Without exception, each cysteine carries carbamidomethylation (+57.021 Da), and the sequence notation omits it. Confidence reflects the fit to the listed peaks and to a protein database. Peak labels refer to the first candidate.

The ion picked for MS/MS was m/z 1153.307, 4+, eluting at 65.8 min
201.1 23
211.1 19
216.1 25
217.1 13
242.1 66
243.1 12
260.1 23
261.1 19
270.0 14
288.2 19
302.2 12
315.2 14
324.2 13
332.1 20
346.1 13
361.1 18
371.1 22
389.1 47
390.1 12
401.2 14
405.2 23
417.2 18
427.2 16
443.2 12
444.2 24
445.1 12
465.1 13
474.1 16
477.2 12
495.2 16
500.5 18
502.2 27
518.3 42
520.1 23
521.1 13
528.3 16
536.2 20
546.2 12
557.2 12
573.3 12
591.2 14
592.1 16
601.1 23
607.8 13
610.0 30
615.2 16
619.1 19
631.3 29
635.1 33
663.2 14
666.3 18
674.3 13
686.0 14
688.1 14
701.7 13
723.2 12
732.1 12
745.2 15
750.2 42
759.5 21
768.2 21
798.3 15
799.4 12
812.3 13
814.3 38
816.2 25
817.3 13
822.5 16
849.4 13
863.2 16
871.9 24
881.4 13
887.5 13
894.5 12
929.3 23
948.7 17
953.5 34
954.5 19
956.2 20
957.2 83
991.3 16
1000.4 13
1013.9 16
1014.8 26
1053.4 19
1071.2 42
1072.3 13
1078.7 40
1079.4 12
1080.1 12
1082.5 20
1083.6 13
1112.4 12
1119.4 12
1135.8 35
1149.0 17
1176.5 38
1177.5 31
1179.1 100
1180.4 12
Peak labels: 405.2 is y3, 518.3 is y4, 631.3 is y5, 759.5 is y6, 953.5 is y8, 1082.5 is y9, 814.3 is y13^2+, 1078.7 is y18^2+, 1176.5 is y30^3+, 260.1 is b3, 389.1 is b4, 520.1 is b5, 619.1 is b6, 242.1 is b3-18, 371.1 is b4-18, 390.1 is b4 M+1, 954.5 is y8 M+1, 1083.6 is y9 M+1
Match: TSAEMVDWYEELVSKYPIISIEDGLDENDWEGHKLLTER
Posterior probability: 0.95
Modified residues: none; Formula: C205H309N49O70S; Calculated mass: 4609.1847 Da; Explained intensity: 25%; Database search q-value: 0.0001; Protein's organism: Bacillus subtilis; Neutral mass: 4609.199 Da

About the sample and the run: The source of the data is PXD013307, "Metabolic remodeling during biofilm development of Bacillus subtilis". The sample was prepared from Bacillus subtilis subsp. subtilis NCIB 3610 = ATCC 6051 = DSM 10. enzyme=trypsin. Fragmentation by HCD. Fragment tolerance: 0.5 m/z.